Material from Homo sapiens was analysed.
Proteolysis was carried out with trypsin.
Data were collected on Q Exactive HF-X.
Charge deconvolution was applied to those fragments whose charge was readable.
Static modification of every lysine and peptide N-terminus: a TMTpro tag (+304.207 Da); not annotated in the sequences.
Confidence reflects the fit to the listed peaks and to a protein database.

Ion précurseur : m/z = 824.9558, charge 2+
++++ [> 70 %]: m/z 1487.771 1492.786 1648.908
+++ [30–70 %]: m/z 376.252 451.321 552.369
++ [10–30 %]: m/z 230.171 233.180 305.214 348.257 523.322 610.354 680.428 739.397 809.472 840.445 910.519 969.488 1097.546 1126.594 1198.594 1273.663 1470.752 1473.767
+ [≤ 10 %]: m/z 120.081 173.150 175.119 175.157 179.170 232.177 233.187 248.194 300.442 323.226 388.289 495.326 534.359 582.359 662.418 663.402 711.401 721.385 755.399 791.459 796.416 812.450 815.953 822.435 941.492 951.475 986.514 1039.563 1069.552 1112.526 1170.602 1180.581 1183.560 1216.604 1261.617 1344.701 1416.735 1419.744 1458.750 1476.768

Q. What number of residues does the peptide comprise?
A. 9 residues.

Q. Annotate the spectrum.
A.
451.321: y1
552.369: y2
680.428: y3
809.472: y4
910.519: y5
1039.563: y6
1126.594: y7
1273.663: y8
376.252: b1
523.322: b2
610.354: b3
739.397: b4
840.445: b5
969.488: b6
1097.546: b7
1198.594: b8
534.359: y2-H2O
662.418: y3-H2O
663.402: y3-NH3
791.459: y4-H2O
721.385: b4-H2O
822.435: b5-H2O
951.475: b6-H2O
1180.581: b8-H2O
348.257: a1
495.326: a2
582.359: a3
711.401: a4
812.450: a5
941.492: a6
1069.552: a7
1170.602: a8
815.953: prec-H2O²⁺
1648.908: prec
120.081: immonium F
305.214: cleaved tag

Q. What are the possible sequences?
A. {"AFSETEQTK": "very high, 99%"}